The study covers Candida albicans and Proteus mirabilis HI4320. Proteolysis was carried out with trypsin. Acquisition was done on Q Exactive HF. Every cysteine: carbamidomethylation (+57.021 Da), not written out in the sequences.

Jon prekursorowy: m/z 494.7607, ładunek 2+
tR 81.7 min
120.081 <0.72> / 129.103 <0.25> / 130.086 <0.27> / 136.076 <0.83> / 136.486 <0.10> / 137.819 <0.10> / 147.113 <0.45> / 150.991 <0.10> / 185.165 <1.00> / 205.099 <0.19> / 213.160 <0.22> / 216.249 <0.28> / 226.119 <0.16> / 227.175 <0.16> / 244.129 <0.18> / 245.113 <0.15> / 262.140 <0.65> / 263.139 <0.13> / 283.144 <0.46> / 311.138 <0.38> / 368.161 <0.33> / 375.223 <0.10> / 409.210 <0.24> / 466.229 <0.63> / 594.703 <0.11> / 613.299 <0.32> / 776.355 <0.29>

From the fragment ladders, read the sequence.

Taking the precursor at m/z 494.7607 with its charge of 2+, we get a neutral mass of 987.507 Da.

y series, read from the C-terminus, beginning at water plus a proton (19.018):
y1 147.113: +128.095 = K
y2 262.140: +115.027 = D
y3 409.210: +147.070 = F
y4 466.229: +57.019 = G
y5 613.299: +147.070 = F
y6 776.355: +163.056 = Y
Interval from the last y ion to the full peptide (MH+): 212.16 = a gap that could be L/I + V

So far the sequence reads [gap 212.16]YFGFDK, with masses in place of the unread parts.

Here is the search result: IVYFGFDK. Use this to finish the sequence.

- IV: calculated 212.152, observed 212.16
Total: 987.507 Da calculated, 987.507 Da from the precursor.

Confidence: very high, 99%
Interpreted peaks: 147.113 y1; 262.140 y2; 409.210 y3; 466.229 y4; 613.299 y5; 776.355 y6; 213.160 b2; 129.103 y1-H2O; 130.086 y1-NH3; 244.129 y2-H2O; 245.113 y2-NH3; 185.165 a2; 205.099 int(FG); 263.139 int(VY); 283.144 int(YF-CO); 311.138 int(YF); 368.161 int(YFG); 120.081 Imm-F; 136.076 Imm-Y